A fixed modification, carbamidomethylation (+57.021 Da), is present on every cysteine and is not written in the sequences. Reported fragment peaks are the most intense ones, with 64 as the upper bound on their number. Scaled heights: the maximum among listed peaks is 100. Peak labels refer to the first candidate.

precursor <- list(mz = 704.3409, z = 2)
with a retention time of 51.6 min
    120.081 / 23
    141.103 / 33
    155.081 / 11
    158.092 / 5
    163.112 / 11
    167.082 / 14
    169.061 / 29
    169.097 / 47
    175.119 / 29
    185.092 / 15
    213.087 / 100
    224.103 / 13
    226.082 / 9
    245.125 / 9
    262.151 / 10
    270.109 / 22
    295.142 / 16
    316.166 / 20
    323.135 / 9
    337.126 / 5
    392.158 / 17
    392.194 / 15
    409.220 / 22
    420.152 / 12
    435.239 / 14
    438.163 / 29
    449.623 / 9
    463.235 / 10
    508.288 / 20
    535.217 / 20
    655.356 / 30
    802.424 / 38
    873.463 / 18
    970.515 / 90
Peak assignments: 213.087: int PD | 970.515: y(8) | 169.097: int PA | 802.424: y(6) | 141.103: int PA-CO | 655.356: y(5) | 175.119: y(1) | 438.163: b(5) | 169.061: b(2) | 120.081: imm F | 270.109: int GPD | 409.220: y(3) | 316.166: int PAF | 535.217: b(6) | 508.288: y(4) | 873.463: y(7) | 295.142: a(4) | 185.092: int PD-CO | 392.194: y(3)-NH3 | 420.152: b(5)-H2O | 155.081: int GP | 463.235: int PAFF | 262.151: y(2) | 245.125: y(2)-NH3 | 323.135: b(4) | 226.082: b(3) | 158.092: y(1)-NH3
Sequence: AN[-17.0265]GPDPAFFVFSR [likely]
Observed mass: 1406.667 Da

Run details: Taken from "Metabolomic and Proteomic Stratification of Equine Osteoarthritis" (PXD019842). The analysed material came from Equus caballus. Sample conditions: material: synovial fluid; extract: native (no depletion). The peptides result from digestion with trypsin. Spectrometer: Q Exactive.